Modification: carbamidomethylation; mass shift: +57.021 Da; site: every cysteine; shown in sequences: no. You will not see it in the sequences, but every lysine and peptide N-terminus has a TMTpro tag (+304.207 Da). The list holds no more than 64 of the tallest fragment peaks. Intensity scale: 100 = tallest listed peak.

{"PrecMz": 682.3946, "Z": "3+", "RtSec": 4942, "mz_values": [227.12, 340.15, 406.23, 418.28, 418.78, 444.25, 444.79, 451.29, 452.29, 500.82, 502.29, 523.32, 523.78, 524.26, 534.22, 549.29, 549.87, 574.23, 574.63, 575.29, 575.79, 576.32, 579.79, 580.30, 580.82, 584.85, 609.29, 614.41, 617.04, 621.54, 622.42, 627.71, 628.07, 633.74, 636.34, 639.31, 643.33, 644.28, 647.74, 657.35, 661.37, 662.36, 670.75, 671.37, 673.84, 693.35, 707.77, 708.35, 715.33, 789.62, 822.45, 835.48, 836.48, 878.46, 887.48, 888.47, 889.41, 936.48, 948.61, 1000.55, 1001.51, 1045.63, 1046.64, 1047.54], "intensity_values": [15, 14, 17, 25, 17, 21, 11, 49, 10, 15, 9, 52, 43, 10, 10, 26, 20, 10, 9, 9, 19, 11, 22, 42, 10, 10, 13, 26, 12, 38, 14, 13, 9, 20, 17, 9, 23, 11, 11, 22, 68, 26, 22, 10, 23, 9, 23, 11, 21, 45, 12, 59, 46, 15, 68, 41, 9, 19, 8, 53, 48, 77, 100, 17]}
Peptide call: TPASPELPLPVHVLDR [near certain]
Calculated mass: 2044.1642 Da
Matched intensity: 41%
Species: Streptomyces formicae
Observed mass: 2044.162 Da
Stretches of unproven order: P2-S4, P5-E6, P10-V11, D15-R16
Fragment annotation: y9 (1045.63) | b6 (887.48) | b4 (661.37) | y7 (835.48) | b7 (1000.55) | y9²⁺ (523.32) | y10²⁺ (580.30) | b6 iso1 (888.47) | b4 iso1 (662.36) | b8²⁺ (549.29) | y7²⁺ (418.28) | b4-H2O (643.33) | b1 (406.23) | b14²⁺ (878.46) | b13²⁺ (822.45) | y12²⁺ (693.35) | y5 (639.31) | y4 (502.29) | y8 (948.61)

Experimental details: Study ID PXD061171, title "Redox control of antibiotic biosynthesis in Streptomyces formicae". Sample source (organism): Streptomyces formicae. Experimental condition: material: whole-cell biomass; medium: SFM agar; time: 5 days growth. For digestion, trypsin was used. Instrument and fragmentation method: Orbitrap Eclipse, CID. Fragment tolerance: 0.5 m/z.